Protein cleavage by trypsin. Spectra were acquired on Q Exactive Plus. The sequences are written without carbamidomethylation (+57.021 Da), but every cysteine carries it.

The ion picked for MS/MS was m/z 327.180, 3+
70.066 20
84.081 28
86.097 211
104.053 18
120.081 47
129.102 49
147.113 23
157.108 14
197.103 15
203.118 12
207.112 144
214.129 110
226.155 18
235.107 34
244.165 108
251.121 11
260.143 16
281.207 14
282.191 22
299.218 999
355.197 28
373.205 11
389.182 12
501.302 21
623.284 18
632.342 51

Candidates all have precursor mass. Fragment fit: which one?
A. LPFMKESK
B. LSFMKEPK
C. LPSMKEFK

Answer: B

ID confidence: near certain
Assignments: [(147.113, "y1 +K"), (244.165, "y2 +P"), (373.205, "y3 +E"), (501.302, "y4 +K"), (632.342, "y5 +M"), (129.102, "y1-18"), (226.155, "y2-18"), (355.197, "y3-18"), (389.182, "int. MKE"), (70.066, "immonium P"), (84.081, "immonium K-17"), (86.097, "immonium L/I"), (104.053, "immonium M"), (120.081, "immonium F")]